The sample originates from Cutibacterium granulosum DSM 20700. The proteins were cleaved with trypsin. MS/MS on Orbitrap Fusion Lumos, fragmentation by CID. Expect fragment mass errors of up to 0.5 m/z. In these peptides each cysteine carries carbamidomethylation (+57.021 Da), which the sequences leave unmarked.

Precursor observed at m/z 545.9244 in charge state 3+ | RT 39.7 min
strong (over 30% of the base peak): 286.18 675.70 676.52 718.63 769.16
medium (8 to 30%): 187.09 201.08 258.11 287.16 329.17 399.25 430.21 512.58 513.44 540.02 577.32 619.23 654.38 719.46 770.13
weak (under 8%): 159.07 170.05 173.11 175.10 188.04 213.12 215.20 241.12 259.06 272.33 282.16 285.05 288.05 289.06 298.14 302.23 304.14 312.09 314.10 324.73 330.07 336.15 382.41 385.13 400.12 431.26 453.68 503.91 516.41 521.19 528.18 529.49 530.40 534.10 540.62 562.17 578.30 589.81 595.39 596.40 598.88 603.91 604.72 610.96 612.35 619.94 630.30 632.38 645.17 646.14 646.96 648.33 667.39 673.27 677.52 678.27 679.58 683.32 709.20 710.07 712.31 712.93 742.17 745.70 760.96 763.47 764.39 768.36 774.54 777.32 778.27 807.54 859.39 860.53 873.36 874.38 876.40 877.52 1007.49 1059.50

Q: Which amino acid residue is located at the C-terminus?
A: That is arginine (R).

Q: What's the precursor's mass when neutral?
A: Mass (neutral) 1634.751 Da, computed as (m/z − 1.00728) × 3.

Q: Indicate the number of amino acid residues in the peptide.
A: Residues: 14.

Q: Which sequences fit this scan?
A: VTEYHGWGEFTGPR
Estimated probability: 99%

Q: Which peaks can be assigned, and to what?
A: y3 329.17, y4 430.21, y5 577.32, y7 763.47, y9++ 503.91, y12++ 718.63, y13++ 769.16, b2 201.08, b7 873.36, b9 1059.50, b9++ 530.40, b10++ 603.91, b5-H2O 612.35, a2 173.11, a3 302.23, prec-H2O+++ 540.02, W immonium 159.07, y4 iso1 431.26, y7 iso1 764.39, b7 iso1 874.38